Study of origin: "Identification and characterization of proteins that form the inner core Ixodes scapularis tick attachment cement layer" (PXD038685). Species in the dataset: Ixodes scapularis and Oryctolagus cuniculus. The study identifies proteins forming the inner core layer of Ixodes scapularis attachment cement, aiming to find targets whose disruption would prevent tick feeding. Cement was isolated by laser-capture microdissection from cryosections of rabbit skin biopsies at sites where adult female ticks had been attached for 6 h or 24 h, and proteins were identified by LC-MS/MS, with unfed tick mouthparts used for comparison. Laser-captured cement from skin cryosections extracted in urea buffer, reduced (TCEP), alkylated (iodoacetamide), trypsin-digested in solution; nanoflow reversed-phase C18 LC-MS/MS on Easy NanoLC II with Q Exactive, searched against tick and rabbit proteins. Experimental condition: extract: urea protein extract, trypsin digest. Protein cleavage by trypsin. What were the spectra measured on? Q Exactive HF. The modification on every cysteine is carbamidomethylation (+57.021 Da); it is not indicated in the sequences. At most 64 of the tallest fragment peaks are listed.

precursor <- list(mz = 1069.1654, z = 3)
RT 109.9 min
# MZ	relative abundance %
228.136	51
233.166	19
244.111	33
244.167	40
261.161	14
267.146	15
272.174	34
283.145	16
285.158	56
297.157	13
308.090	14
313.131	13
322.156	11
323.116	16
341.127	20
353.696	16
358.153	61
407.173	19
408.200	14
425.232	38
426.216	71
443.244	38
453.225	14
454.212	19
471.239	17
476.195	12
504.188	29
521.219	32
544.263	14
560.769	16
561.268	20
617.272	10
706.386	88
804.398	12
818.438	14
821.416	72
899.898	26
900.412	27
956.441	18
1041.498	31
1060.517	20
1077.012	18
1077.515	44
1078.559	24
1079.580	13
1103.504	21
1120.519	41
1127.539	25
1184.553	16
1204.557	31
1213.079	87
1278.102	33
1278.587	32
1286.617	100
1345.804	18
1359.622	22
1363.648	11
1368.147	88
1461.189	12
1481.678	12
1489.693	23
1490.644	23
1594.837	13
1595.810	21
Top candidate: INGWYFGNTAGLLGTYNNEPSDDFMRPR [90%]
Bonds covered: 15 of 27
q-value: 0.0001
Source protein: Putative apolipophorin (A0A4D5RJ09)
Peak annotations:
  1286.617 y(23)(2+)
  1368.147 y(24)(2+)
  706.386 y(5)
  1213.079 y(22)(2+)
  821.416 y(6)
  358.153 internal NGW
  285.158 b(3)
  228.136 b(2)
  1077.515 y(19)(2+) isotope
  1120.519 y(9)
  443.244 a(4)
  272.174 y(2)
  244.111 internal GW
  1278.102 y(23)-17(2+)
  521.219 internal NGWY
  1041.498 y(18)(2+)
  1204.557 y(22)-17(2+)
  899.898 y(15)(2+)
  1127.539 y(20)(2+)
  1489.693 y(26)(2+)
  1359.622 y(24)-17(2+)
  1103.504 y(9)-17
  561.268 y(9)(2+) isotope
  407.173 internal GWY
  454.212 b(4)-17
  1077.012 y(19)(2+)
  956.441 y(16)(2+)
  471.239 b(4)
  560.769 y(9)(2+)
  1184.553 y(21)(2+)
  353.696 y(5)(2+)
  267.146 b(3)-18
  453.225 b(4)-18
  804.398 y(6)-17
  1461.189 y(25)(2+)
  617.272 b(5)-17